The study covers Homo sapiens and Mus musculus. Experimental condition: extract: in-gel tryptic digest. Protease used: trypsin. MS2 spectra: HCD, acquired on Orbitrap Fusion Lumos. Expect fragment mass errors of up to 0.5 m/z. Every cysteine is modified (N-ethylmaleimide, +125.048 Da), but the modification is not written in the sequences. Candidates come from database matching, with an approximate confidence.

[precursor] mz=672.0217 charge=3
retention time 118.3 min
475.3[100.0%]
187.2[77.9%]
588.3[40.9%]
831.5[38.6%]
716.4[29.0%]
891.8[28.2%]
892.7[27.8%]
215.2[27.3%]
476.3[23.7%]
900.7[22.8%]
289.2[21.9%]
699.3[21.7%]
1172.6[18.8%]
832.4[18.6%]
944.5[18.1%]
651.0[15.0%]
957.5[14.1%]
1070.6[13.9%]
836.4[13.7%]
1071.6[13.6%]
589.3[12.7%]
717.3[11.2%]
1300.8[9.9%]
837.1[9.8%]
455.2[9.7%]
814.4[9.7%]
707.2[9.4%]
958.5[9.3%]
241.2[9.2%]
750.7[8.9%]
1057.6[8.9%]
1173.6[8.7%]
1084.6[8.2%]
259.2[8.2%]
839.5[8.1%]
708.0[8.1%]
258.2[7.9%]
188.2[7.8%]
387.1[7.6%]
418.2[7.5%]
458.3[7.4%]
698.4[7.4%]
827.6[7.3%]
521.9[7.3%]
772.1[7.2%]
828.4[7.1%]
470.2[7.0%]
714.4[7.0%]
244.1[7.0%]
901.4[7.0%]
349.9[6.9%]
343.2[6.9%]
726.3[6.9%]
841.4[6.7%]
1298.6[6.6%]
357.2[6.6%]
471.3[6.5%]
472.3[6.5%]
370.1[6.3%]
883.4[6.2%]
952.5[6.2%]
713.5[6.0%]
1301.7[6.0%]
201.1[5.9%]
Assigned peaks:
y5 475.3
a2 187.2
y6 588.3
y8 831.5
y7 716.4
b2 215.2
y5 13C 476.3
y16++ 900.7
y3 289.2
y7-NH3 699.3
y11 1172.6
y8 13C 832.4
y9 944.5
y12++ 651.0
b8 957.5
b9 1070.6
y15++ 836.4
y6 13C 589.3
y7 13C 717.3
y12 1300.8
b4-NH3 455.2
y8-NH3 814.4
y13++ 707.2
b8 13C 958.5
y10 1057.6
y11 13C 1173.6
y4 418.2
y5-NH3 458.3
y15-H2O++ 827.6
y14++ 772.1
b6 714.4
b3 343.2
b11 1298.6
y12 13C 1301.7
Best hit: TLQEEIKDLIDQLGEGGR
Probability correct: 0.99
PTMs: none
Calculated monoisotopic mass: 2013.0378 Da
Precursor error: +2.7 ppm
Share of listed intensity explained: 71%
Bonds covered: 14 of 17
Order not shown by the fragments: T1-L2, G16-R18